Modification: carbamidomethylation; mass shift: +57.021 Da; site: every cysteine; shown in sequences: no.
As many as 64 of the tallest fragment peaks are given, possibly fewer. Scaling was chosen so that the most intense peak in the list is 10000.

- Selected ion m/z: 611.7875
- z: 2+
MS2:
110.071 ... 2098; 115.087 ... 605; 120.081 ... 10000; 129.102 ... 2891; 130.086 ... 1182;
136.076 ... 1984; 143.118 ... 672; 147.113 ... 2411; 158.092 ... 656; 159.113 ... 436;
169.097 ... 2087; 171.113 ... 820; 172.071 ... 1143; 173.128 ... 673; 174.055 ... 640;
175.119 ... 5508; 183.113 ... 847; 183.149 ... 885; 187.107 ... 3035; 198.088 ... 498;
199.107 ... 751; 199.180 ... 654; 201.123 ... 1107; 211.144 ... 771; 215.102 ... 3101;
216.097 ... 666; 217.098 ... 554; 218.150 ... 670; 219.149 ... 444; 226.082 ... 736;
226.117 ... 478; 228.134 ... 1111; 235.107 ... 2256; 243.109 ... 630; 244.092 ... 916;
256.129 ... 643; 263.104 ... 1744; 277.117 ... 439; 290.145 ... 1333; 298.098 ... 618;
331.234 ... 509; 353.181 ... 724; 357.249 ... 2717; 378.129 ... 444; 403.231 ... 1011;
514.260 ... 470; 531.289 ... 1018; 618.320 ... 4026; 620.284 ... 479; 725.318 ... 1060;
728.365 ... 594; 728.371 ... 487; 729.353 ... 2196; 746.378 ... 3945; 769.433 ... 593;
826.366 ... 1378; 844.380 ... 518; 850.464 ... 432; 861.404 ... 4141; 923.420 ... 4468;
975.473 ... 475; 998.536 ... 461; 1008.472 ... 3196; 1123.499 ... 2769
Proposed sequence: VDFDQSQLDR (99%)
PTMs: none
Theoretical neutral mass: 1221.5626 Da
Matched intensity: 56%
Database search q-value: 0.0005
Protein match: Non-structural maintenance of chromosomes element 1 homolog (LOC118269682, A0A9R0EL74)
Observed mass: 1221.560 Da
Fragment matches: immonium F at 120.081, y1-NH3 at 158.092, y1 at 175.119, a2 at 187.107, internal-QS-H2O at 198.088, b2 at 215.102, internal-QS at 216.097, internal-DF-CO at 235.107, internal-DQ at 244.092, internal-DF at 263.104, y2 at 290.145, internal-DFD at 378.129, y3 at 403.231, y4-NH3 at 514.260, y4 at 531.289, y5 at 618.320, y6-H2O at 728.371, y6-NH3 at 729.353, y6 at 746.378, y7-NH3 at 844.380, y7 at 861.404, y8 at 1008.472, y9 at 1123.499

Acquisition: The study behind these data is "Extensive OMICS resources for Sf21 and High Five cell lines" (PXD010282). The study covers Spodoptera frugiperda and Trichoplusia ni. Recorded for this sample: strain: Sf21; material: cells; extract: tryptic peptides, high pH reversed-phase prefractionated; method: MaxQuant Andromeda peak list, HCD FTMS. Proteins were digested with trypsin. Charge deconvolution was applied to those fragments whose charge was readable.